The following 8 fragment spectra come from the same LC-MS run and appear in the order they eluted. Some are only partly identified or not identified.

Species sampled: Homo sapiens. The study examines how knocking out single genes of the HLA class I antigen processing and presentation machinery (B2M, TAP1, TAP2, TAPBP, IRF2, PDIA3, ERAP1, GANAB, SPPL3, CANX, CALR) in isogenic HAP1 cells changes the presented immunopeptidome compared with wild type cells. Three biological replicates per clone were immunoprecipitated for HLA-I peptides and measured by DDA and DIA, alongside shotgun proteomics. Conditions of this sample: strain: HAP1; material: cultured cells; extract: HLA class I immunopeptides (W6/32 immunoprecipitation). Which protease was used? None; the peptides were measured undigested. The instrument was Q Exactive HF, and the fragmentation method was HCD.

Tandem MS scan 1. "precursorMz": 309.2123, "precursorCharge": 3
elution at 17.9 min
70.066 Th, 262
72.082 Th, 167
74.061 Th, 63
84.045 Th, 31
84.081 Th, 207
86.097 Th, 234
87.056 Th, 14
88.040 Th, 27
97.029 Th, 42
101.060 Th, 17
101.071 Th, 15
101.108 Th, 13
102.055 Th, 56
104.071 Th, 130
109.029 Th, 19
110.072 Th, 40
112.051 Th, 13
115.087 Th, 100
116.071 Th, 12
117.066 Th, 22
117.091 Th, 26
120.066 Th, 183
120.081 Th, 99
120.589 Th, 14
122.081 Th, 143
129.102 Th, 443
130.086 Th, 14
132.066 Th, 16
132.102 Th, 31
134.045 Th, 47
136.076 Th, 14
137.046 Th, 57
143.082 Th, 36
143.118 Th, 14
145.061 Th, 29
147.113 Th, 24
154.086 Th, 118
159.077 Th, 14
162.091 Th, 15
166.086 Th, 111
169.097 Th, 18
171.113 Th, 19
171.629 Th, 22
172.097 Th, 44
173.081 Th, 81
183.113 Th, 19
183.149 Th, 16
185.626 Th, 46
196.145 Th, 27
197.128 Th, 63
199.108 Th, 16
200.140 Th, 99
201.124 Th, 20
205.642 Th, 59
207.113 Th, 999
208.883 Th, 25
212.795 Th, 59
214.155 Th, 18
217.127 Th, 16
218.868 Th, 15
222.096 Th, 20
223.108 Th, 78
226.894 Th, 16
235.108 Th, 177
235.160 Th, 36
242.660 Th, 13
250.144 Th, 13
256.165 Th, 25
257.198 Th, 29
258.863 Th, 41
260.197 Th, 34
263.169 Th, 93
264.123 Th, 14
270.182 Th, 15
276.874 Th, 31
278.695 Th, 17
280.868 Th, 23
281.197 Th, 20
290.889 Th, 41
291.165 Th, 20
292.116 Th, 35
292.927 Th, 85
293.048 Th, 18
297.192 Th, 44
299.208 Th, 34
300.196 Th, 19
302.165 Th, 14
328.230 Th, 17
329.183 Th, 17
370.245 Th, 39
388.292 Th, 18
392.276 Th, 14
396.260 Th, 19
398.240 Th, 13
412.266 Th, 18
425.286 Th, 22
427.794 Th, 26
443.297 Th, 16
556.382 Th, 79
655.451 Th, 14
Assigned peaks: y1 (132.102) | y2 (260.197) | y3 (388.292) | y5 (556.382) | y5^2 (278.695) | y6 (655.451) | y6^2 (328.230) | y7^2 (392.276) | y8^2 (427.794) | b2 (143.082) | b4 (370.245) | b4^2 (185.626) | y5-NH3^2 (270.182) | a2 (115.087) | Imm-P (70.066) | Imm-V (72.082) | Imm-K-NH3 (84.081) | Imm-L/I (86.097) | Imm-K (101.108)
Ranked matches:
#1 AAKVPAKKI [secure]
Mass error: +3.3 ppm; Explained intensity: 23%; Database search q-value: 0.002; Protein match: Large ribosomal subunit protein eL14 (RPL14, P50914); Neutral mass: 924.615 Da

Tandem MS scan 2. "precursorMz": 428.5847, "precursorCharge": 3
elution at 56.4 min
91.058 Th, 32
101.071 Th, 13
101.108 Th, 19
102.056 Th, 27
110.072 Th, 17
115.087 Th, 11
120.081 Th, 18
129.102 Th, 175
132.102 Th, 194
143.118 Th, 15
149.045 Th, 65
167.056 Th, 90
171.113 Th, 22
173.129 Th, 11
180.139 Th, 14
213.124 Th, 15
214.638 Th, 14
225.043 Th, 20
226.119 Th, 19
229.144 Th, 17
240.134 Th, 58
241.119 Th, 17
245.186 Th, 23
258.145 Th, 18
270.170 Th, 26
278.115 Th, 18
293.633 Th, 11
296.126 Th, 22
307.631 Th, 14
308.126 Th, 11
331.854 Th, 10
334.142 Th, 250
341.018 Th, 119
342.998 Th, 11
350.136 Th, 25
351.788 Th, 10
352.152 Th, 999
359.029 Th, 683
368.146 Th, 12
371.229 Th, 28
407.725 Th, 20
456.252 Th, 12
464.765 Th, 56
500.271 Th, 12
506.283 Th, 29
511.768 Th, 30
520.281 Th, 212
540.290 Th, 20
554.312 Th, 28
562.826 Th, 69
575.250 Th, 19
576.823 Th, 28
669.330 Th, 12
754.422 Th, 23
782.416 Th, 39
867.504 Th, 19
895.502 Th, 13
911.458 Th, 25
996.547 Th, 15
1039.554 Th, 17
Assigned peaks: y1 (132.102) | y2 (245.186) | b2 (258.145) | b3 (371.229) | b4 (500.271) | b7^2 (407.725) | b8^2 (456.252) | b9 (1039.554) | b9^2 (520.281) | b10^2 (576.823) | y8-H2O (895.502) | b2-H2O (240.134) | b2-NH3 (241.119) | b9-NH3^2 (511.768) | a1 (101.108) | Imm-Q (101.071) | Imm-E (102.056)
Ranked matches:
#1 KELESARPQLL [secure]
Mass error: +6.0 ppm; Explained intensity: 19%; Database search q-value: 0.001; Protein match: Sterile alpha motif domain-containing protein 11 (SAMD11, Q96NU1); Neutral mass: 1282.732 Da

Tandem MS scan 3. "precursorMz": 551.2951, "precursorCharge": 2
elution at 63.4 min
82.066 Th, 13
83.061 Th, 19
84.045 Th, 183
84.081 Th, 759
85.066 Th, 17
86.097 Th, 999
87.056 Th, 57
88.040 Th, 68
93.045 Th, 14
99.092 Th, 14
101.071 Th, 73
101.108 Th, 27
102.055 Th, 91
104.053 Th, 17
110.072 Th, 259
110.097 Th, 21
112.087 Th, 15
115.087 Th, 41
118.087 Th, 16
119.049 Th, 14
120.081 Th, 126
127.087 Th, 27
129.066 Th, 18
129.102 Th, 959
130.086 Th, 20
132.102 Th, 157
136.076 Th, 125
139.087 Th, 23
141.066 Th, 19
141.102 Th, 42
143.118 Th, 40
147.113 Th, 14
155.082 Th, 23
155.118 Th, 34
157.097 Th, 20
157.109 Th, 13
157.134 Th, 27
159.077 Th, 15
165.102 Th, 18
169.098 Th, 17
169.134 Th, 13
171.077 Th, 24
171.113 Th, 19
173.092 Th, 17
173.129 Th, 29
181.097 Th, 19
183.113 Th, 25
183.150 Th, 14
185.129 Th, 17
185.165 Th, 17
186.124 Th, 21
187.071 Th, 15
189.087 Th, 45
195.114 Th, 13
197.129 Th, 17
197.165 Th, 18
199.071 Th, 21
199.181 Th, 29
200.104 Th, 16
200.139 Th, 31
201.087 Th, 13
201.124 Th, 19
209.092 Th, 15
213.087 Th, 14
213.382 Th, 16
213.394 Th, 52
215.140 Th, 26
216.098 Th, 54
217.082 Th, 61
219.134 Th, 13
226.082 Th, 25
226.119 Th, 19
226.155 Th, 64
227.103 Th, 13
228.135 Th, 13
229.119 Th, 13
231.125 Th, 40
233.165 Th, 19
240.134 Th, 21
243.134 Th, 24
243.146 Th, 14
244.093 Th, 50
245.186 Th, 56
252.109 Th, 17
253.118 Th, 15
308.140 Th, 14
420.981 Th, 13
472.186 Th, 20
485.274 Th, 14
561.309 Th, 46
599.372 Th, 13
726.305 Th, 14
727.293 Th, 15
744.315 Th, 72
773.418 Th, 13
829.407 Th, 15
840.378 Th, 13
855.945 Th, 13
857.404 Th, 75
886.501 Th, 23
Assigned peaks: y1 (132.102) | y2 (245.186) | b7 (857.404) | b2-H2O (240.134) | b7-NH3 (840.378) | a1 (101.108) | a7 (829.407) | Imm-E-H2O (84.045) | Imm-K-NH3 (84.081) | Imm-L/I (86.097) | Imm-N (87.056) | Imm-D (88.040) | Imm-Q (101.071) | Imm-E (102.055)
Ranked matches:
#1 KENEIQDLL [outside chance]
#2 SQEADNVLIL [outside chance]
Neutral mass: 1100.576 Da

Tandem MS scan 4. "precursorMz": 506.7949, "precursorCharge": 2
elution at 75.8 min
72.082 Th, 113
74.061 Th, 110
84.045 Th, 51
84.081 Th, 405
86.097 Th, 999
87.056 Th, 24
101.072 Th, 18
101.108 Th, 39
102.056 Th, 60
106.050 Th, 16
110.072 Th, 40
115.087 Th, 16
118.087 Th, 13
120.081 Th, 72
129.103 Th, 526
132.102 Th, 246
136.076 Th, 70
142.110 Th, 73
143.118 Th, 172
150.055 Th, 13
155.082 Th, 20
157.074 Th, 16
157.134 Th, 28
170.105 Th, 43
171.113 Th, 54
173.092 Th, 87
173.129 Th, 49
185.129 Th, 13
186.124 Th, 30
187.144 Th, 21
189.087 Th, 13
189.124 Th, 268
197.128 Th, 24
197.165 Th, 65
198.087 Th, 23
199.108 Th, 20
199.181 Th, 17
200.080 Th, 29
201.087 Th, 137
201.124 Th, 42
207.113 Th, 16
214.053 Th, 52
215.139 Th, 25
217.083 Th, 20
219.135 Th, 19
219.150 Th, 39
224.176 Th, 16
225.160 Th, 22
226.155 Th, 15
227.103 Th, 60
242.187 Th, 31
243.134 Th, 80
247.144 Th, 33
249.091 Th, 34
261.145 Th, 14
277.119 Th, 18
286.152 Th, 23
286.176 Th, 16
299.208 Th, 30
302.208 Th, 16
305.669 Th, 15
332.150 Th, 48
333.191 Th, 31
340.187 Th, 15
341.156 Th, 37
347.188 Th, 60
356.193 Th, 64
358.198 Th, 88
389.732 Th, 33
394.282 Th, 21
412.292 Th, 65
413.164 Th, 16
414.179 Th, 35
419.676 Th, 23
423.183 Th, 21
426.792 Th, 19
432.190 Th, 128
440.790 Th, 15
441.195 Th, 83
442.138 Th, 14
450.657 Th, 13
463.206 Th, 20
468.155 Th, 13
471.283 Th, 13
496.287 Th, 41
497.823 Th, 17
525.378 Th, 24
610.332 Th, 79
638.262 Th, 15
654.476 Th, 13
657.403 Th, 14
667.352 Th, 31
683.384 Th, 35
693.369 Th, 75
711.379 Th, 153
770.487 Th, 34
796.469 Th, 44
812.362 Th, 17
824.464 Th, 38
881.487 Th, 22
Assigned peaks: y1 (132.102) | y2 (189.124) | y3 (302.208) | b2 (286.152) | b4 (496.287) | b5 (610.332) | b5^2 (305.669) | b6 (711.379) | b6^2 (356.193) | b7 (824.464) | b8 (881.487) | y2-H2O (171.113) | b6-H2O (693.369) | b6-H2O^2 (347.188) | a6 (683.384) | a7 (796.469) | EPL internal (340.187) | Imm-T (74.061) | Imm-E-H2O (84.045) | Imm-L/I (86.097) | Imm-N (87.056) | Imm-E (102.056)
Ranked matches:
#1 REPLNTIGL [secure]
Mass error: +3.9 ppm; Explained intensity: 40%; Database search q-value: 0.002; Protein match: Serine/threonine-protein kinase TBK1 (TBK1, Q9UHD2); Neutral mass: 1011.575 Da

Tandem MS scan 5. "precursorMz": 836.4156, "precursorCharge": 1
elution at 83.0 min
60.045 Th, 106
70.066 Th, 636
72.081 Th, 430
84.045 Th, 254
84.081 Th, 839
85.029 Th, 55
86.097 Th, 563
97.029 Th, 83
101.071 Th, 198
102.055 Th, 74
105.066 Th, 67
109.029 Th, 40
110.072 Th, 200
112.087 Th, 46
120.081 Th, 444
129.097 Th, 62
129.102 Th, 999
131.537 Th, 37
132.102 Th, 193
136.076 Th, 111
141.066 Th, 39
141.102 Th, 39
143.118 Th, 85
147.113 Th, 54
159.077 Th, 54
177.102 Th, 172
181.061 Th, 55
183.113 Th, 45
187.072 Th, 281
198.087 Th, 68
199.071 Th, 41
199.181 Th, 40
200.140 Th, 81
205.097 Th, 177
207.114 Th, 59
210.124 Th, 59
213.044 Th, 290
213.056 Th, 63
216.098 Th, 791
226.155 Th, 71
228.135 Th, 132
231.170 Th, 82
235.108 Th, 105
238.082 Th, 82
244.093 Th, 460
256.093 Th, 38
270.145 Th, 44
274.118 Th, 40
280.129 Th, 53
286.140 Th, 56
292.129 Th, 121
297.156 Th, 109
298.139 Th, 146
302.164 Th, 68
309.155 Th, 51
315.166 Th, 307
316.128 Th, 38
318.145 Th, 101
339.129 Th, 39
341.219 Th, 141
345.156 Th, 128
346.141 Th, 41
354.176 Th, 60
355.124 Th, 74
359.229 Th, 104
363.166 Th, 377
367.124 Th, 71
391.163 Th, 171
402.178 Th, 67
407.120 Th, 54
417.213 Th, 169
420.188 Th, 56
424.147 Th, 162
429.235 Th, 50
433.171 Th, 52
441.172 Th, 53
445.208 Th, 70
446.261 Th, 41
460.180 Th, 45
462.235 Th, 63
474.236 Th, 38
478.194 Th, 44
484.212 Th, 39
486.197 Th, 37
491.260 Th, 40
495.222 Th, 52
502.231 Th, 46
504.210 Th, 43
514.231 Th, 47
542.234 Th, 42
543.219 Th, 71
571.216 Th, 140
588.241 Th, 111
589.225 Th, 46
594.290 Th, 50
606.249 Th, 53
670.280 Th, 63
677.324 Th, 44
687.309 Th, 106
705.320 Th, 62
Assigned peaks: y1 (132.102) | y2 (231.170) | y3 (359.229) | y4 (446.261) | b2 (187.072) | b3 (244.093) | b4 (391.163) | b5 (478.194) | b6 (606.249) | b7 (705.320) | y3-H2O (341.219) | y4-NH3 (429.235) | b5-H2O (460.180) | b6-H2O (588.241) | b6-NH3 (589.225) | b7-H2O (687.309) | a2 (159.077) | a3 (216.098) | a4 (363.166) | a7 (677.324) | GFS-H2O internal (274.118) | GFS internal (292.129) | SQV-H2O internal (297.156) | SQV internal (315.166) | GFSQ internal (420.188) | FSQV internal (462.235) | Imm-S (60.045) | Imm-V (72.081) | Imm-E-H2O (84.045) | Imm-L/I (86.097) | Imm-Q (101.071) | Imm-E (102.055) | Imm-F (120.081)
Ranked matches:
#1 GEGFSQVL [secure]
Mass error: +0.9 ppm; Explained intensity: 45%; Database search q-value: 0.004; Protein match: Kinetochore-associated protein NSL1 homolog (NSL1, Q96IY1); Neutral mass: 835.408 Da

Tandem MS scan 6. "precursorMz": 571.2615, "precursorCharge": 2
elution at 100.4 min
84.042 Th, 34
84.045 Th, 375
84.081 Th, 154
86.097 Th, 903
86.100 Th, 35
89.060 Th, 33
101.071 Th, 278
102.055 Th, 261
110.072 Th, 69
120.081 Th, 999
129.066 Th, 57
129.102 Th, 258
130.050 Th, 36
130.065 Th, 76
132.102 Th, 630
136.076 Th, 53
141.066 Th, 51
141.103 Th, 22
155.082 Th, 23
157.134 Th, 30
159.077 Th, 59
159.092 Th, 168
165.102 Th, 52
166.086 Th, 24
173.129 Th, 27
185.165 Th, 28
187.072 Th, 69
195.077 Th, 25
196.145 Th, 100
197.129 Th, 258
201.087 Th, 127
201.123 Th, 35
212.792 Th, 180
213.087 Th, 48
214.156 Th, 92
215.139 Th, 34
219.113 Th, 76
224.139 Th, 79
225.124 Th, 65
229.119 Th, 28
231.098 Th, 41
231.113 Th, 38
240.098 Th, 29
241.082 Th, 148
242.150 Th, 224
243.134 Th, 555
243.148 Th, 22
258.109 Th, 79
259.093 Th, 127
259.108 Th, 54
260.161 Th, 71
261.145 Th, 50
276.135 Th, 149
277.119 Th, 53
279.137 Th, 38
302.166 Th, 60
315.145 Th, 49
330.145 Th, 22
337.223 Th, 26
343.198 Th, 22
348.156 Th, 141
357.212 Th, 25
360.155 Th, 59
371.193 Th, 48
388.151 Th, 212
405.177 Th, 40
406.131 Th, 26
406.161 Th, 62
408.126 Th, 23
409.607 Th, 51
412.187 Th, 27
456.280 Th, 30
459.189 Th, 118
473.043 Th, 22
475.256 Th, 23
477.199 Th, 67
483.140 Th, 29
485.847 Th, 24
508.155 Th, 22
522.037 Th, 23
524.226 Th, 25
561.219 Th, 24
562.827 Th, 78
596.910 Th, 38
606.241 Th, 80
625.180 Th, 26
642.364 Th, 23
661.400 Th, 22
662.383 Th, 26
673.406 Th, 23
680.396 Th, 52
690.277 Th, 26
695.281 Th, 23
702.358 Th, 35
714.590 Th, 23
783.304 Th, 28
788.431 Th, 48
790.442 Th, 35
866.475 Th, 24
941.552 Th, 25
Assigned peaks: y1 (132.102) | y2 (261.145) | b2 (259.093) | b3 (406.161) | b4 (477.199) | b5 (606.241) | y2-H2O (243.134) | y3-H2O (371.193) | b2-H2O (241.082) | b3-H2O (388.151) | b4-H2O (459.189) | a1 (102.055) | a2 (231.098) | AE internal (201.087) | FA internal (219.113) | QE-H2O internal (240.098) | QE internal (258.109) | EF-H2O internal (259.108) | FQ internal (276.135) | EF internal (277.119) | EFA-H2O internal (330.145) | EFA internal (348.156) | EFQ internal (405.177) | Imm-E-H2O (84.045) | Imm-L/I (86.097) | Imm-Q (101.071) | Imm-F (120.081)
Ranked matches:
#1 EEFAEFQEL [secure]
Mass error: +9.6 ppm; Explained intensity: 60%; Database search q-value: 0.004; Protein match: Protein MIX23 (MIX23, Q4VC31); Neutral mass: 1140.508 Da

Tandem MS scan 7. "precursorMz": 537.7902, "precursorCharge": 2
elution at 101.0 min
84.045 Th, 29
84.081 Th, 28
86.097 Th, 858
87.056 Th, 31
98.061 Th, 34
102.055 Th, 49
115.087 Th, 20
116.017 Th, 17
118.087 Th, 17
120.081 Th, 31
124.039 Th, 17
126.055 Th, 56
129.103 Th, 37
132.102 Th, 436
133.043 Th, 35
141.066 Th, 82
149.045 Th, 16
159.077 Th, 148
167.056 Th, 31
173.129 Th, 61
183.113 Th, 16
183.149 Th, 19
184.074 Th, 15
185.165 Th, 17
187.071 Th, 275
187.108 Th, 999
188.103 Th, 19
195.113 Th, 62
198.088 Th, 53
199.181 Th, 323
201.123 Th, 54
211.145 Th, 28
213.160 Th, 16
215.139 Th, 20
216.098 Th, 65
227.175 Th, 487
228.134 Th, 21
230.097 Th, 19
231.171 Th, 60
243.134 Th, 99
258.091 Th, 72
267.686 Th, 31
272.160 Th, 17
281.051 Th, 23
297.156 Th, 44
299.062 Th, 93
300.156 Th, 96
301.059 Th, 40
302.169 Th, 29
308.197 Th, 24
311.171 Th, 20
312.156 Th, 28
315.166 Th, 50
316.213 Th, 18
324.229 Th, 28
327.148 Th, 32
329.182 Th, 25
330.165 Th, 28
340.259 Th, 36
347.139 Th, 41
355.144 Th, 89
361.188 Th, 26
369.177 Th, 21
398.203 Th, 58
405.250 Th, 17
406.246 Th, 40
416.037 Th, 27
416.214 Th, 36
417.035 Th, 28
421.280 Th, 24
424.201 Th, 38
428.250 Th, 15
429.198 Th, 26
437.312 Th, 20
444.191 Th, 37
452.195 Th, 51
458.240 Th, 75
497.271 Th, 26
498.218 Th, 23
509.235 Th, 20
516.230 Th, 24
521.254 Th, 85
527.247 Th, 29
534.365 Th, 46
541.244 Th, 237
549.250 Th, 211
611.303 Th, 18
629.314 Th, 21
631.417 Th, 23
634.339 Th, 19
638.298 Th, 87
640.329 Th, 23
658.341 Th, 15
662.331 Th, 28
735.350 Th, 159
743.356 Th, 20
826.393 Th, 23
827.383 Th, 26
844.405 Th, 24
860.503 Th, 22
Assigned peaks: y1 (132.102) | y2 (231.171) | b2 (187.071) | b3 (300.156) | b4 (429.198) | b5 (516.230) | b6 (629.314) | b7 (743.356) | b8 (844.405) | y2-H2O (213.160) | y4-H2O (428.250) | b5-H2O (498.218) | b6-H2O (611.303) | b8-H2O (826.393) | b8-NH3 (827.383) | a2 (159.077) | a3 (272.160) | SLN-H2O internal (297.156) | LNT-H2O internal (311.171) | LES-H2O internal (312.156) | SLN internal (315.166) | LNT internal (329.182) | LES internal (330.165) | SLNT internal (416.214) | Imm-E-H2O (84.045) | Imm-L/I (86.097) | Imm-N (87.056) | Imm-E (102.055)
Ranked matches:
#1 GELESLNTVL [secure]
Mass error: +5.0 ppm; Explained intensity: 34%; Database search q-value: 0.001; Protein match: FIGNL1-interacting regulator of recombination and mitosis (FIRRM, Q9NSG2); Neutral mass: 1073.566 Da

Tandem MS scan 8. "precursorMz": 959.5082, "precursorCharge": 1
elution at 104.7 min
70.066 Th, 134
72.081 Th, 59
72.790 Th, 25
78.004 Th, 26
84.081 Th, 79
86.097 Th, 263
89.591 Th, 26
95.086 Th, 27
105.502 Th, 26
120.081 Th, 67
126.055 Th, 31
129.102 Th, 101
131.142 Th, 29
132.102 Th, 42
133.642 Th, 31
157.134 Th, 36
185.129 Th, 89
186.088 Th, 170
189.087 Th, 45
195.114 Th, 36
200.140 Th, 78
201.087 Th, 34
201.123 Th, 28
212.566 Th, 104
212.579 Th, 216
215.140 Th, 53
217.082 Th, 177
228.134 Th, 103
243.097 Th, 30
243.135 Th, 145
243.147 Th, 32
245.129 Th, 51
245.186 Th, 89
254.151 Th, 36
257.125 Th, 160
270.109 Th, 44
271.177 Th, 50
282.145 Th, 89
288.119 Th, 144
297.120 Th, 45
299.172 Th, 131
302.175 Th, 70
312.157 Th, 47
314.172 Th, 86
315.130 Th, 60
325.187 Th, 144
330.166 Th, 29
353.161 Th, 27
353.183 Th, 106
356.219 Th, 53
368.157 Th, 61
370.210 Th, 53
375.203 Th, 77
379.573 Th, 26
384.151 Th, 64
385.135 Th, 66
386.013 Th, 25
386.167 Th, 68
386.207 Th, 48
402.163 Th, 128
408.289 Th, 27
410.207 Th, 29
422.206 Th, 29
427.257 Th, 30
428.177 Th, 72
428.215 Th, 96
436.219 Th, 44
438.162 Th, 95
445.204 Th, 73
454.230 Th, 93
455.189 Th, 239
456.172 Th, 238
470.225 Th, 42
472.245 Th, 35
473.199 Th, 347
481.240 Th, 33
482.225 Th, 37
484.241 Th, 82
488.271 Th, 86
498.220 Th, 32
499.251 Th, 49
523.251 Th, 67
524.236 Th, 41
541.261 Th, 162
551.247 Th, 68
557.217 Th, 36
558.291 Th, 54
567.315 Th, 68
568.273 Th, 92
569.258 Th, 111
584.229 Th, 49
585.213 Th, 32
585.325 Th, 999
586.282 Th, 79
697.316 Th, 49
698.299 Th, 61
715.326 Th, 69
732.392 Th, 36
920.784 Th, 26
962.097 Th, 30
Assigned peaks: y1 (132.102) | y2 (245.186) | b2 (217.082) | b3 (288.119) | b4 (402.163) | b5 (473.199) | b6 (586.282) | b7 (715.326) | y3-H2O (356.219) | b4-H2O (384.151) | b4-NH3 (385.135) | b5-H2O (455.189) | b5-NH3 (456.172) | b6-H2O (568.273) | b6-NH3 (569.258) | b7-H2O (697.316) | b7-NH3 (698.299) | a2 (189.087) | a5 (445.204) | a6 (558.291) | ANA internal (257.125) | EAN-H2O internal (297.120) | NAL internal (299.172) | ALE internal (314.172) | EAN internal (315.130) | ANAL internal (370.210) | EANA internal (386.167) | ALEL internal (427.257) | NALE internal (428.215) | Imm-L/I (86.097)
Ranked matches:
#1 SEANALELL [secure]
Mass error: +4.0 ppm; Explained intensity: 38%; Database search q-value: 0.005; Protein match: Telomere-associated protein RIF1 (RIF1, Q5UIP0); Neutral mass: 958.501 Da